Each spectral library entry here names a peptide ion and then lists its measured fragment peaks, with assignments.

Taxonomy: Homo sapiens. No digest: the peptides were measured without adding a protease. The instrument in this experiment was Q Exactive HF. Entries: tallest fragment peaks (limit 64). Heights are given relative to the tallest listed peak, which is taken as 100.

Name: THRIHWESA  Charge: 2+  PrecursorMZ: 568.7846
82.884	2	?
84.081	51	?
86.097	4	imm(L/I)
88.135	2	?
90.056	4	y(1)
101.108	3	?
102.055	3	imm(E)
102.407	2	?
110.072	10	imm(H)
118.387	3	?
129.103	49	?
130.065	17	?
130.086	4	?
147.113	6	?
159.076	3	y(2)-H2O
159.092	67	imm(W)
159.317	3	?
163.894	3	?
166.061	3	?
167.985	3	?
177.087	5	y(2)
185.929	3	?
193.604	3	?
202.107	5	?
208.795	3	?
215.268	3	?
220.716	3	?
230.149	3	?
239.114	11	b(2)
241.590	3	?
248.161	6	?
251.149	3	internal IH
286.656	3	?
299.102	6	?
301.519	3	?
309.185	6	?
316.130	7	internal WE
323.183	20	b(5)^2
349.207	7	?
380.209	4	?
395.215	14	b(3)
403.160	4	internal WES
416.222	13	b(6)^2
437.233	3	internal IHW
466.745	6	?
471.735	3	b(7)-H2O^2
486.289	33	?
508.301	7	b(4)
559.775	5	precursor-H2O^2
617.362	21	a(5)
624.150	4	?
633.355	5	?
645.359	100	b(5)
730.906	4	?
744.396	6	?
762.400	4	?
803.434	36	?
806.649	5	?
898.449	8	y(7)
909.465	20	?
960.482	43	b(7)
1010.514	21	?
Assignment confidence: high

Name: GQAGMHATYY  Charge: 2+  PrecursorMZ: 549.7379
84.045	6	imm(Q-NH3)
84.082	7	?
86.097	5	?
110.072	14	imm(H)
129.066	20	internal AG
129.103	9	?
136.076	100	imm(Y)
141.066	10	?
152.035	10	?
158.093	4	a(2)
165.055	32	?
169.061	46	b(2)-NH3
182.082	71	y(1)
186.088	70	b(2)
208.693	8	?
209.104	10	internal HA
216.099	4	?
237.124	3	?
240.099	2	b(3)-NH3
257.126	8	b(3)
310.151	2	internal HAT
326.129	6	internal GMH
345.145	19	y(2)
355.159	2	?
360.150	2	?
369.171	9	?
397.166	24	internal AGMH
440.210	8	?
445.758	2	?
468.203	23	?
473.215	2	internal HATY
480.203	7	?
483.769	2	?
493.278	2	?
498.214	7	?
541.307	2	?
569.252	20	?
582.246	6	b(6)
625.292	4	a(7)
635.273	2	b(7)-H2O
636.267	2	?
643.270	7	?
653.284	8	b(7)
654.290	14	y(5)
661.276	8	?
701.287	2	?
704.322	3	?
714.302	11	?
719.294	3	?
726.334	2	a(8)
732.315	15	?
736.320	11	b(8)-H2O
737.313	7	b(8)-NH3
754.331	20	b(8)
824.343	3	y(7)-H2O
842.349	5	y(7)
854.361	5	?
872.376	8	?
889.400	8	a(9)
895.377	9	y(8)-H2O
899.382	8	b(9)-H2O
900.370	6	b(9)-NH3
913.390	28	y(8)
917.394	9	b(9)
Assignment confidence: high